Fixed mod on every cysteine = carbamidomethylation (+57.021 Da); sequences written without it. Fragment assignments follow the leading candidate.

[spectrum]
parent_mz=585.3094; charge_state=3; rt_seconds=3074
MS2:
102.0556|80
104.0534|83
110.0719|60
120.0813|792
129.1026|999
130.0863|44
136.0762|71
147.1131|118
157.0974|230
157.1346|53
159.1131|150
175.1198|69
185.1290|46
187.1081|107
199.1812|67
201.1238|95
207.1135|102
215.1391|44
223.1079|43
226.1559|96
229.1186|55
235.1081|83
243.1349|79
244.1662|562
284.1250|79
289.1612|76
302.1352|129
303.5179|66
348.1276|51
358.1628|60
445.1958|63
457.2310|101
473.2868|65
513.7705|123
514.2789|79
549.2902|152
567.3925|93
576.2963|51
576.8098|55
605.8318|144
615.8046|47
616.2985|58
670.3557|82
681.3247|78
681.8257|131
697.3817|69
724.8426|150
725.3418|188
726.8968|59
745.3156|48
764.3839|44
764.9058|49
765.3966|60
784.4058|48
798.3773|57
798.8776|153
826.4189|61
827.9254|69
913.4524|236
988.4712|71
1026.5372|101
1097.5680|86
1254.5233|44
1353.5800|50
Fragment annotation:
175.1198: y1 +R
289.1612: y3 +GG
473.2868: y5 +AI
697.3817: y7 +SH
1097.5680: y11
549.2902: y11++
605.8318: y12++ +L
670.3557: y13++ +E
726.8968: y14++ +L
784.4058: y15++ +D
827.9254: y16++ +S
187.1081: b2 +VS
302.1352: b3 +D
284.1250: b3-H2O
159.1131: a2
102.0556: E immonium
110.0719: H immonium
Top candidate: VSDLELE[Methyl]VSASHAIGGR
Confidence: 0.85
Mods: methylation on E7 | Elemental formula: C74H124N22O27 | Intensity explained: 20% | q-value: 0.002 | Protein match: Tyrosine--tRNA ligase (tyrS, A0ABT6TIT7) | Location: 388-404 | Observed mass: 1752.906 Da | Order not shown by the fragments: E7-A10, S11-H12, A13-I14

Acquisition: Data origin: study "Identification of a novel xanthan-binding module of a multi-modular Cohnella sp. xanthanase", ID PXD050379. Organism: Cohnella sp. Recorded for this sample: strain: 56 VKM B-36720; genome: JAZDQE000000000; material: culture supernatant (secretome); extract: in-gel tryptic digest. For digestion, trypsin was used. Mass spectrometer: Q Exactive HF. Fragmentation method: HCD.